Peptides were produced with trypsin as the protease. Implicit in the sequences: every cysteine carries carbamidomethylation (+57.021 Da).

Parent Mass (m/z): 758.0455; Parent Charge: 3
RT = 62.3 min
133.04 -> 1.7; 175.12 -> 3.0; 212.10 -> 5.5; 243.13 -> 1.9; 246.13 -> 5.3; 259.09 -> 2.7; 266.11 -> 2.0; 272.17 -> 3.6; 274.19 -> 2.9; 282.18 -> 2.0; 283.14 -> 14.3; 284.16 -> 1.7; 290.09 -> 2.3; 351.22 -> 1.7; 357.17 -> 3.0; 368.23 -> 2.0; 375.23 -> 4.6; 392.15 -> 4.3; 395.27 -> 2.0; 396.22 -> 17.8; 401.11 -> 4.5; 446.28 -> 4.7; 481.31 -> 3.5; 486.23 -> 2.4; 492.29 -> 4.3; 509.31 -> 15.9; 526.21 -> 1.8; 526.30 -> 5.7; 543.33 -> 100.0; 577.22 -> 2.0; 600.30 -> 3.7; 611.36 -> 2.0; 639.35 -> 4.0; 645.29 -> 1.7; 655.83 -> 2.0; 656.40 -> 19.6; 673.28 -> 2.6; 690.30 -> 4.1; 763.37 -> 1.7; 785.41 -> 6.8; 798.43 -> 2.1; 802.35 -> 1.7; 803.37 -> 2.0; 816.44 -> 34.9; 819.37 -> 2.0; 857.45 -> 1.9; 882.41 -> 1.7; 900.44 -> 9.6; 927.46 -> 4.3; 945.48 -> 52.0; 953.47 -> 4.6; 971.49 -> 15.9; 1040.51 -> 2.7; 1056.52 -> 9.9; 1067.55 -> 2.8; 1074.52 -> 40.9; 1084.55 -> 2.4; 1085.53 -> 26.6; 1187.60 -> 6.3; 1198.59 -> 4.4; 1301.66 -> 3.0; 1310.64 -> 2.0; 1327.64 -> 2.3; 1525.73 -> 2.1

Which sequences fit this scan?
1. NPAIIFEDANLEECIPATVR [confident, 99%]

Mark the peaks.
175.12 [y1] | 274.19 [y2] | 375.23 [y3] | 446.28 [y4] | 543.33 [y5] | 656.40 [y6] | 816.44 [y7] | 945.48 [y8] | 1074.52 [y9] | 1187.60 [y10] | 1301.66 [y11] | 882.41 [y15^2+] | 212.10 [b2] | 283.14 [b3] | 396.22 [b4] | 509.31 [b5] | 785.41 [b7] | 900.44 [b8] | 971.49 [b9] | 1085.53 [b10] | 1198.59 [b11] | 1327.64 [b12] | 526.30 [y5-17] | 798.43 [y7-18] | 927.46 [y8-18] | 1056.52 [y9-18] | 266.11 [b3-17] | 492.29 [b5-17] | 639.35 [b6-17] | 953.47 [b9-18] | 1310.64 [b12-17] | 368.23 [a4] | 481.31 [a5] | 243.13 [internal LE] | 259.09 [internal EE] | 395.27 [internal PAII]

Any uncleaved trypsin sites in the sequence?
None.

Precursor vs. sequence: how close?
The m/z should be 758.0475 in theory, so the error is -2.6 ppm.

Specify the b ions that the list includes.
b2, b3, b4, b5, b7, b8, b9, b10, b11 and b12.